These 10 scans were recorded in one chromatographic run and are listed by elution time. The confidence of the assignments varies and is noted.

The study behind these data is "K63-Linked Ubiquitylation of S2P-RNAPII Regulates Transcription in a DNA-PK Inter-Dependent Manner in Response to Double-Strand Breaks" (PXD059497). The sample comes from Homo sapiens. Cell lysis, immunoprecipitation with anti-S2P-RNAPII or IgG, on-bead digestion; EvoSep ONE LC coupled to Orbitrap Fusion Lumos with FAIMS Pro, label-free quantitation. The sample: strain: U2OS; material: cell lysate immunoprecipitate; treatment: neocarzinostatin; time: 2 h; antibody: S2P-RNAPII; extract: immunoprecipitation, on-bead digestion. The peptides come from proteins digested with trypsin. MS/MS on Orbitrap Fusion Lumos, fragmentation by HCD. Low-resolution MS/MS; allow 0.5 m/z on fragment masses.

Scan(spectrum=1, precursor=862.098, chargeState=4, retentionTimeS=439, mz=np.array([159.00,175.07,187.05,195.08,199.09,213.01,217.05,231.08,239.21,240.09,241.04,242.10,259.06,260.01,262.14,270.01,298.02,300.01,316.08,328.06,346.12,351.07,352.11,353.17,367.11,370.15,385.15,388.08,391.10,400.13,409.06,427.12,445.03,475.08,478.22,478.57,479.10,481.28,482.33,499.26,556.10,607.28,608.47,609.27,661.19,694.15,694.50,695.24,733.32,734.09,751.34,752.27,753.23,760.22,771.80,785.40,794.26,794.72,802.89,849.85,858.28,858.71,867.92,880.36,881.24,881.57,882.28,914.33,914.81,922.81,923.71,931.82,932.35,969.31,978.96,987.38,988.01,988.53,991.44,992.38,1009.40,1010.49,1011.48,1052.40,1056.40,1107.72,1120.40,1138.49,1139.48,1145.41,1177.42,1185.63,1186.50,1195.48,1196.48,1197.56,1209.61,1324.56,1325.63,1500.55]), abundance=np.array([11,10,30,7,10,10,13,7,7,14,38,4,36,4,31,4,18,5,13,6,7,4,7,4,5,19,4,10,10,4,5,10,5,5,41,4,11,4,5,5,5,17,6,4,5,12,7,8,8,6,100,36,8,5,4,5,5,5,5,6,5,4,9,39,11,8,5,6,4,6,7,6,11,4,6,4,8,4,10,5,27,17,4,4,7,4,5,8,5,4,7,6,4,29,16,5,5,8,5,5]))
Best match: QKIEKEDDSEGEESEEEEEGEEEGSESESR isolated at M+1
ID confidence: firm
Lower-ranked matches: none in contention
Peak assignments: y1 (175.07); y2 (262.14); y3 (391.10); y4 (478.22); y5 (607.28); y6 (694.15); y7 (751.34); y8 (880.36); y9 (1009.40); y10 (1138.49); y11 (1195.48); y12 (1324.56); b3 (370.15); b4 (499.26); b14++ (802.89); b16++ (932.35); y7-H2O (733.32); y9-H2O (991.44); y10-H2O (1120.40); b2-H2O (239.21); b2-NH3 (240.09); b4-H2O (481.28); b4-NH3 (482.33); y5 13C (608.47); y7 13C (752.27); y8 13C (881.24); y9 13C (1010.49); y10 13C (1139.48); y11 13C (1196.48); y12 13C (1325.63)

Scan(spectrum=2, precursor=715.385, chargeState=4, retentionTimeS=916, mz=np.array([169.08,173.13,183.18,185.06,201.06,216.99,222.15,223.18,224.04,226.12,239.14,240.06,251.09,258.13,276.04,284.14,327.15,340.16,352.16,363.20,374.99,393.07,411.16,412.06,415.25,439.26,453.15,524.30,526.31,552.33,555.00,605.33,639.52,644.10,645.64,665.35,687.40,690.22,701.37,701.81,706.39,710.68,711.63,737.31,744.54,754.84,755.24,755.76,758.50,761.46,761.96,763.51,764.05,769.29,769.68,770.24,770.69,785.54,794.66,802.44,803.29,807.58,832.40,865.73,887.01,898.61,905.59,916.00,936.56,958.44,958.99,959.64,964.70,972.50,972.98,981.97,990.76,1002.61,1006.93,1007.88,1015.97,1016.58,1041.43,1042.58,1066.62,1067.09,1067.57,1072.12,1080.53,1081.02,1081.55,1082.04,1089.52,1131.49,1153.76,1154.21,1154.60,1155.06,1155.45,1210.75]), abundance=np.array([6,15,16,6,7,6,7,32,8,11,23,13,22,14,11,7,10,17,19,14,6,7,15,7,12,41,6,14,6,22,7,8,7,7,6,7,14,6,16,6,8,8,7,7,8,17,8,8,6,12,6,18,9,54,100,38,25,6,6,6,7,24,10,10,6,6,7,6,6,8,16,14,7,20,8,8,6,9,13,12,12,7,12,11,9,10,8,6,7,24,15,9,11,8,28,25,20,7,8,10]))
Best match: VTTHIPQTPVRPETPNRTPSATLSEK isolated at M+1
ID confidence: firm
Lower-ranked matches: none in contention
Peak assignments: y2 (276.04); y3 (363.20); y8 (832.40); y10 (1089.52); y13++ (701.37); y18++ (990.76); y19++ (1041.43); y21++ (1153.76); y21+++ (769.68); b2 (201.06); b4 (439.26); b5 (552.33); y2-H2O (258.13); b2-H2O (183.18); b3-H2O (284.14); b9-NH3 (958.44); a2 (173.13); a5 (524.30)

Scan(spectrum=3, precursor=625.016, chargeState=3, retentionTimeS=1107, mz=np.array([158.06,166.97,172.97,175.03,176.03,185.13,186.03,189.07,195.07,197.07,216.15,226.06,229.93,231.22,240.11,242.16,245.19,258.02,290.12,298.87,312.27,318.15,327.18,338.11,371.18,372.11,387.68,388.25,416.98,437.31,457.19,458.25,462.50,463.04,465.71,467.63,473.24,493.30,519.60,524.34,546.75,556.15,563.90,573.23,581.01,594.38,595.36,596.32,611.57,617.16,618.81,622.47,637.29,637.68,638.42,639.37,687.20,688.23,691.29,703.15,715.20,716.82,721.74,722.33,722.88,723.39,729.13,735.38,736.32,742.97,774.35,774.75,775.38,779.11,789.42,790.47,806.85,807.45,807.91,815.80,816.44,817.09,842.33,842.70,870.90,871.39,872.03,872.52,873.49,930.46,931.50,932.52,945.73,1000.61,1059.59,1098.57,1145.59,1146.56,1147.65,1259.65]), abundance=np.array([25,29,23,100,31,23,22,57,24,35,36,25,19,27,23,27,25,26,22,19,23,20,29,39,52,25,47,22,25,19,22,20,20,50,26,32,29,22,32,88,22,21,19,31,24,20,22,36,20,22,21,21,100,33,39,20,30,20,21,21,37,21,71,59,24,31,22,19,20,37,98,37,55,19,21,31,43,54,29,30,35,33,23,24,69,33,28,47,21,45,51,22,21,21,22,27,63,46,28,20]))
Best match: KLKEDISQGVHISVYR isolated at M+1
ID confidence: firm
Lower-ranked matches: none in contention
Peak assignments: y1 (175.03); y2 (338.11); y4 (524.34); y5 (637.29); y6 (774.35); y6++ (387.68); y8 (930.46); y8++ (465.71); y10 (1145.59); y10++ (573.23); y14++ (815.80); y15++ (872.52); b2 (242.16); b10 (1098.57); y1-NH3 (158.06); b5-H2O (596.32); y3 or y7++ (437.31); y10 13C (1146.56)

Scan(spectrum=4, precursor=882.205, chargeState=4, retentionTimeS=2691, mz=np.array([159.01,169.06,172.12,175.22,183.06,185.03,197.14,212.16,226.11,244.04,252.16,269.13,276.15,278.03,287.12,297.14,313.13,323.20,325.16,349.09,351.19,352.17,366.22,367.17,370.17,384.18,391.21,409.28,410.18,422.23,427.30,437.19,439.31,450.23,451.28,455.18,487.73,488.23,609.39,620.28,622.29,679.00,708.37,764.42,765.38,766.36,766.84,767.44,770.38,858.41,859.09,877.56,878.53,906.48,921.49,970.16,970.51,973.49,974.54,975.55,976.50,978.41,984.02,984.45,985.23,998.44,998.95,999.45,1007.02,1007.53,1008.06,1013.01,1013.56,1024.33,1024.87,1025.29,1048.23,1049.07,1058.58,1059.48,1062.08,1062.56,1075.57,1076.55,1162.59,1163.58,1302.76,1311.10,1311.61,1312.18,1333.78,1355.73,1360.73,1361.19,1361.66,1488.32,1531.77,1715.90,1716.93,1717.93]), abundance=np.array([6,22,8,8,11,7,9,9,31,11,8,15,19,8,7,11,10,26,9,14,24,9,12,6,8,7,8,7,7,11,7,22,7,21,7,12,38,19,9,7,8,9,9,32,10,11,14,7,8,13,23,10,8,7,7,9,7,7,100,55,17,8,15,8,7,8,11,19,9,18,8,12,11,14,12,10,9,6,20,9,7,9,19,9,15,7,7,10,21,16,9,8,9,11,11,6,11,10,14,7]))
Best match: ASAGPAPGPVVTAEGLHPSLPSPTGNSTPLGSSKETR isolated at M+1
ID confidence: firm
Lower-ranked matches: none in contention
Peak assignments: y1 (175.22); y2 (276.15); y5 (620.28); y7 (764.42); y8++ (439.31); y9 (974.54); y9++ (487.73); y10 (1075.57); y11 (1162.59); y13 (1333.78); y15 (1531.77); y15++ (766.36); y17 (1715.90); y17++ (858.41); y20++ (1007.02); y26++ (1311.61); y27++ (1361.19); y31+++ (1024.33); b2 (159.01); b4 (287.12); b5 (384.18); b6 (455.18); b8 (609.39); b3-H2O (212.16); b4-H2O (269.13); b5-H2O (366.22); b6-H2O (437.19); a6 (427.30); b13-H2O or y10-NH3 (1058.58); y7 13C (765.38); y9 13C (975.55); y11 13C (1163.58)

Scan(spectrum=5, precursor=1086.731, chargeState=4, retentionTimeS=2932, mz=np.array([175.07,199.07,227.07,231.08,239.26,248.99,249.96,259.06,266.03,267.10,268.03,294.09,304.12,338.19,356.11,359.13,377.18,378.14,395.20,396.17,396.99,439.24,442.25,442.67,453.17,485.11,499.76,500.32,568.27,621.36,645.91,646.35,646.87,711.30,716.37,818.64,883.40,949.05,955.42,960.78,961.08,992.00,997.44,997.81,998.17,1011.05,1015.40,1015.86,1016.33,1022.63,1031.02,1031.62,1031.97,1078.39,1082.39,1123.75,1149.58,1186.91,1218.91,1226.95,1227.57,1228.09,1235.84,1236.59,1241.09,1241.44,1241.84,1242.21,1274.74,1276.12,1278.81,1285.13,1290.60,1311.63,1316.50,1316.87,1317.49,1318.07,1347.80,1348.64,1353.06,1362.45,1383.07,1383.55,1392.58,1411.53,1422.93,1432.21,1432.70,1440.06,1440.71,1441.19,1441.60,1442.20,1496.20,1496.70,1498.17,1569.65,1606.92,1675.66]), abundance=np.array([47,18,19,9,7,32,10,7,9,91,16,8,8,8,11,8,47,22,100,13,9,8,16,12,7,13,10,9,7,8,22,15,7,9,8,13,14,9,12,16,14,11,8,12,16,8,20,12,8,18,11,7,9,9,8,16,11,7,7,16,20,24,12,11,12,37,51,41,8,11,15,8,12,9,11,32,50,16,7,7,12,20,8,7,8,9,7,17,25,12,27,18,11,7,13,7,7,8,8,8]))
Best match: EHQPEPEEETEQPTLDYNDQIEREDYEDFEYIRR isolated at M+2
ID confidence: fair
Lower-ranked matches: EHQPEPEEETEQPTLDYN[Deamidated]DQIEREDYEDFEYIRR isolated at M+1, speculative
A deamidated peptide is hard to tell from a heavier isotope of the unmodified one.
Peak assignments for the first candidate: y1 (175.07); y4++ (304.12); y6 (883.40); y6++ (442.25); y7++ (499.76); y9 (1290.60); y9++ (645.91); y15++ (1031.02); y18++ (1226.95); y18+++ (818.64); y22++ (1440.06); y22+++ (960.78); y29+++ (1241.44); y31+++ (1316.87); b2 (267.10); b3 (395.20); b5 (621.36); b2-H2O (248.99); b3-H2O (377.18); a2 (239.26); b11-H2O or b22-H2O++ (1317.49); b3 13C (396.17)

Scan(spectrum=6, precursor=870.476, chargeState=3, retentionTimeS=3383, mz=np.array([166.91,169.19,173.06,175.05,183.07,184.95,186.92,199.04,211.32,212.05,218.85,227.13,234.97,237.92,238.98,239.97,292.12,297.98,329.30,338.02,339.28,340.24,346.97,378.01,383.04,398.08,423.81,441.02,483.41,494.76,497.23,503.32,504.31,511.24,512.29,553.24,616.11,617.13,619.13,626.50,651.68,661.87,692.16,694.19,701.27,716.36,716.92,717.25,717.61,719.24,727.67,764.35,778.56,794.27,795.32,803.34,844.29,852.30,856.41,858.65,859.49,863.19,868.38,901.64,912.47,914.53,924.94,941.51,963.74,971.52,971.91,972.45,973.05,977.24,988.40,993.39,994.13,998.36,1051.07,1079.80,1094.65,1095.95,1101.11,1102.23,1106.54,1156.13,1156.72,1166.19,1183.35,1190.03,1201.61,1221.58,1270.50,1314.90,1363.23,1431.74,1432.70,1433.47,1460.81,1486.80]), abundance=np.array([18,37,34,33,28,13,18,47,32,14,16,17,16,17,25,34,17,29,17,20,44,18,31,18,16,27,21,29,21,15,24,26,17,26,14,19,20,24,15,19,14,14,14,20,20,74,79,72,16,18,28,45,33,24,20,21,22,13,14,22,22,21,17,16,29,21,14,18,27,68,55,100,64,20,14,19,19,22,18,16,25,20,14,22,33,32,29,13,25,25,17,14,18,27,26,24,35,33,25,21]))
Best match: ISPIQKPQGLDPVEILQEREYR isolated at M+1
ID confidence: fair
Lower-ranked matches: none in contention
Peak assignments: y1 (175.05); y2 (338.02); y7 (993.39); y7++ (497.23); y8 (1106.54); y11 (1431.74); y11++ (716.36); y16++ (971.52); y19++ (1156.13); b3 (297.98); b7 (764.35); b2-H2O (183.07); a2 (173.06)

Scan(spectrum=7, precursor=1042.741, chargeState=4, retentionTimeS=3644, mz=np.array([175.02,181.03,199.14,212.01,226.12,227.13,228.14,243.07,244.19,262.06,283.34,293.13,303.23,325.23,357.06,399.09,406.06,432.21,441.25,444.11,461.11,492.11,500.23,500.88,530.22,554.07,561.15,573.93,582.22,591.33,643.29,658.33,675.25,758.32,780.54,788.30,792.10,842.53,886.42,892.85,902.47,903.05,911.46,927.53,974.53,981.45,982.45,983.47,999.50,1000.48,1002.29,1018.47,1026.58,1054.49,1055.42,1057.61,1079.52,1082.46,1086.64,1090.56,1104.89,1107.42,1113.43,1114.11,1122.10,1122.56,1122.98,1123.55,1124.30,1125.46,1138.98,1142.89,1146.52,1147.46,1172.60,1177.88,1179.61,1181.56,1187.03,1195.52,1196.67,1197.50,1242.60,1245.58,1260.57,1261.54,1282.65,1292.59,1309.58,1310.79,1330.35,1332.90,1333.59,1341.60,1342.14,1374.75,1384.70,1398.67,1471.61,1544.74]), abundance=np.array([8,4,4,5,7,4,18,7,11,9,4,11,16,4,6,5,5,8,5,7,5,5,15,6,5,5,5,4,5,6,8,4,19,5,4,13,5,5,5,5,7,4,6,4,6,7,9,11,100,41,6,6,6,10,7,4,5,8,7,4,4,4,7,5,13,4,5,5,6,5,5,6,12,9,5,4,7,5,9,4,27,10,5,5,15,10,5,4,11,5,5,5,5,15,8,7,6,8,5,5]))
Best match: LNESQAPKADNNFN[Deamidated]KEQQNAFYEILNM[Oxidation]PNLNEEQR
ID confidence: tentative
Lower-ranked matches: LNESQAPKADNNFNKEQQN[Deamidated]AFYEILNM[Oxidation]PNLNEEQR, speculative; LNESQAPKADNN[Deamidated]FNKEQQNAFYEILNM[Oxidation]PNLNEEQR, speculative; LNESQAPKADN[Deamidated]NFNKEQQNAFYEILNM[Oxidation]PNLNEEQR, speculative
Too few site-determining ions to place the modification firmly.
Peak assignments for the first candidate: y1 (175.02); y2 (303.23); y3 (432.21); y5 (675.25); y6 (788.30); y7 (902.47); y8 (999.50); y8++ (500.23); y9 (1146.52); y10 (1260.57); b2 (228.14); b6 (643.29); b10 (1054.49); b12 (1282.65); b14 (1544.74); b19++ (1086.64); b20++ (1122.10); b21++ (1195.52); b23++ (1341.60); y5-NH3 (658.33); y8-H2O (981.45); y8-NH3 (982.45); y10-H2O (1242.60); b21-NH3++ or b21-H2O++ (1187.03); y8 13C (1000.48); b10 13C (1055.42); y9 13C (1147.46); y10 13C (1261.54)

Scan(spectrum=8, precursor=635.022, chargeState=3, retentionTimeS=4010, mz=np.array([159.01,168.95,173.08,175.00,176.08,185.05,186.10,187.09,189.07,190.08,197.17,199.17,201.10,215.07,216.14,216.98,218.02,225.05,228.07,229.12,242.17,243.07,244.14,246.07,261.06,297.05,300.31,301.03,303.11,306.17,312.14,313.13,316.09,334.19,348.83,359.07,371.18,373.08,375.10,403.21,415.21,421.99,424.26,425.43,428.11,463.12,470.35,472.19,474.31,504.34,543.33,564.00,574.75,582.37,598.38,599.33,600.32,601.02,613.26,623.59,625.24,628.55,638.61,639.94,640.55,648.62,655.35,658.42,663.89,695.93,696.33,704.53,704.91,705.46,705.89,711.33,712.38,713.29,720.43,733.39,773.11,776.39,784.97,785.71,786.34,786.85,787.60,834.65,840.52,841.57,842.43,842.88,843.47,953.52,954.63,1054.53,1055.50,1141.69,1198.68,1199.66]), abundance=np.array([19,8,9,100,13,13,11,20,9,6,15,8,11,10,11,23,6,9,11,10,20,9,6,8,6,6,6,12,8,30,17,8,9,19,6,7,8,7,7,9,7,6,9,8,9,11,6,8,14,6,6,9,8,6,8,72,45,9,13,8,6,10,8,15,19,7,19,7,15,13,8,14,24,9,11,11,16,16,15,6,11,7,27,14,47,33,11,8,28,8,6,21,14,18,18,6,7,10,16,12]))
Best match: FWELQGSTLKIPVVER isolated at M+1
ID confidence: firm
Lower-ranked matches: none in contention
Peak assignments: y1 (175.00); y3 (403.21); y5 (599.33); y5++ (300.31); y6 (712.38); y7 (840.52); y8 (953.52); y9 (1054.53); y10 (1141.69); y11 (1198.68); y12++ (663.89); y13++ (720.43); y14++ (784.97); b2 (334.19); b3 (463.12); y5-NH3 (582.37); b2-H2O (316.09); a2 (306.17); imm(W) (159.01); y7 13C (841.57); y11 13C (1199.66)

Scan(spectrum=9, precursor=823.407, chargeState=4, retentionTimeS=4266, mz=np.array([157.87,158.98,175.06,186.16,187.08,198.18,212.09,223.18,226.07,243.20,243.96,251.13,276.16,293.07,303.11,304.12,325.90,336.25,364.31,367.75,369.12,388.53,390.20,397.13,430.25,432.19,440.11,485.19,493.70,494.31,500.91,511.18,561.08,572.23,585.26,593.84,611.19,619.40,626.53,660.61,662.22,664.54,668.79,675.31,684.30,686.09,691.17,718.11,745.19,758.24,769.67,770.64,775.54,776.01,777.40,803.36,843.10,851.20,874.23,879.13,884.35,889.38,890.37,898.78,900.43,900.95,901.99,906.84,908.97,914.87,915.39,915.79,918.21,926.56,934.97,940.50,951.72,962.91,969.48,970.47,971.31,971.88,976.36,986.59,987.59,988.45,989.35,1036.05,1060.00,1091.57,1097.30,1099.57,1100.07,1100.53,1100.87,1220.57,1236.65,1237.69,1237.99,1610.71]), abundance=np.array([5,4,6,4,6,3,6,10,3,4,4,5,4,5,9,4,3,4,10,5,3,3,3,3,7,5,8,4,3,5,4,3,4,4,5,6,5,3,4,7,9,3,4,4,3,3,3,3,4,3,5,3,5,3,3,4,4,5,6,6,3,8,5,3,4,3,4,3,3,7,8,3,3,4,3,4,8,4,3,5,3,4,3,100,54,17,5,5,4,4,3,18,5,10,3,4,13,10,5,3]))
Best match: ADN[Deamidated]KFNKEQQNAFYEILHLPNLTEEQR
ID confidence: fair
Lower-ranked matches: ADNKFN[Deamidated]KEQQNAFYEILHLPNLTEEQR, speculative
Too few site-determining ions to place the modification firmly.
Peak assignments for the first candidate: y1 (175.06); y2 (303.11); y3 (432.19); y5 (662.22); y6 (775.54); y7 (889.38); y8 (986.59); y9 (1099.57); y10 (1236.65); y15++ (951.72); b2 (187.08); b4 (430.25); b6 (691.17); b15++ (914.87); y7 13C (890.37); y8 13C (987.59); y10 13C (1237.69)

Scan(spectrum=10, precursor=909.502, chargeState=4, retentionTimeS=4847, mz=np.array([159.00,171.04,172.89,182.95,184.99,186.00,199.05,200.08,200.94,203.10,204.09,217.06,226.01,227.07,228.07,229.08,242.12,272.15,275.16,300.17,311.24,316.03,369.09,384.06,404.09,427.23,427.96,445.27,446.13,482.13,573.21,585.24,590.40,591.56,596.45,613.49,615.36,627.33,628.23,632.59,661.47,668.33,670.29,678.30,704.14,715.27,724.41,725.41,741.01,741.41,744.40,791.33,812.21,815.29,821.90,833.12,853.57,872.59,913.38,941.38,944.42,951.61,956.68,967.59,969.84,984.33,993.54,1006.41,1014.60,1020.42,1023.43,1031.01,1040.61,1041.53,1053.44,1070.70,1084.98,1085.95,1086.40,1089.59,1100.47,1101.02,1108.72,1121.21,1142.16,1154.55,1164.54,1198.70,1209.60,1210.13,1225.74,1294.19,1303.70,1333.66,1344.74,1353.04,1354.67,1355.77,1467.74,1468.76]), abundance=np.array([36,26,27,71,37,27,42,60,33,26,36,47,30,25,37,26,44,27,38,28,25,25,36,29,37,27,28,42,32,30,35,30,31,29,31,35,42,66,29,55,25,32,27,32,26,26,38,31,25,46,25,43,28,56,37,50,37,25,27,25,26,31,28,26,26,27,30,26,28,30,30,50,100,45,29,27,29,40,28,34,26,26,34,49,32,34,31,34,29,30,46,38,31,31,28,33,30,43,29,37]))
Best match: LKNTGLLLLSEVALGQC[Carbamidomethyl]NELLEANPKAEGLLQGK isolated at M+1
ID confidence: good
Lower-ranked matches: none in contention
Peak assignments: y2 (204.09); y4 (445.27); y6 (615.36); y7 (744.40); y10 (1040.61); y11 (1154.55); y12 (1225.74); y12++ (613.49); y13 (1354.67); y14 (1467.74); y20++ (1084.98); b2 (242.12); b6 (627.33); b8 (853.57); y4-H2O or b8++ (427.23); b6 13C (628.23); y10 13C (1041.53)